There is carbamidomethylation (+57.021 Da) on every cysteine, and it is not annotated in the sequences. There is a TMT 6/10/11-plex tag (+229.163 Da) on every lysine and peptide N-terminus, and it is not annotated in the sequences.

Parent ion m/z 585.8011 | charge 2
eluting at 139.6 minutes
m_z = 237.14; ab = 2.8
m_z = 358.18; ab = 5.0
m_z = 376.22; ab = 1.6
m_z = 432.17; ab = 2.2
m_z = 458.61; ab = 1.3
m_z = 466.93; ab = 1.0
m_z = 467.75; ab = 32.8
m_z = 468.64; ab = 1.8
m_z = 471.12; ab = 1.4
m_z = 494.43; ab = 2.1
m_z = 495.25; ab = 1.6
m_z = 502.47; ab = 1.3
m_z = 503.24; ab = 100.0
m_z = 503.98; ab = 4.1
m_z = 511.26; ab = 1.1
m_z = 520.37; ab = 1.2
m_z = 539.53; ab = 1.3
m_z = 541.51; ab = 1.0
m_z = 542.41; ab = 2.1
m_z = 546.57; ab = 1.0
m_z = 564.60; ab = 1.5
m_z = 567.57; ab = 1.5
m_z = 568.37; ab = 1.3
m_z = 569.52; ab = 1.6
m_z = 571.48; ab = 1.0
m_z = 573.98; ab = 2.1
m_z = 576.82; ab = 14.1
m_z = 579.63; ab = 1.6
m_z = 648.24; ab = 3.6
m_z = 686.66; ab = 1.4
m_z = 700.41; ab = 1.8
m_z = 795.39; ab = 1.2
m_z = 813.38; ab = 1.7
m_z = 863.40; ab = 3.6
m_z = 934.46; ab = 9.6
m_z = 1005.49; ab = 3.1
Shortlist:
1. QPSSAYAAF	firm
Modified residues: only the fixed ones; Molecular formula: C51[13C]4H80N11[15N]O16; Calculated mass: 1169.5920 Da; Cleavages seen: 6 of 8; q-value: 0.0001; From protein: Complement C3 (C3, A6KQR3); Protein positions: 1061-1069; Specificity: one end was not made by the enzyme; Stretches of unproven order: P2-S3, S4-A5
Fragment assignments: 237.14 y2+, 358.18 b1+, 542.41 b3+, 576.82 precursor-H2O++, 700.41 b5+, 863.40 b6+, 934.46 b7+, 1005.49 b8+

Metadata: This one is from Rattus norvegicus. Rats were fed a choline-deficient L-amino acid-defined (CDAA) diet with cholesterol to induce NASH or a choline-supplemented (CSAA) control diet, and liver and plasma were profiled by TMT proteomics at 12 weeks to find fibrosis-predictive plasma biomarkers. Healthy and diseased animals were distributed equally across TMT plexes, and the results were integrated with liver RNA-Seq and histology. Digested with trypsin. Mass spectrometer: Orbitrap Fusion Lumos. Fragmentation method: CID. Low-resolution MS/MS; allow 0.5 m/z on fragment masses.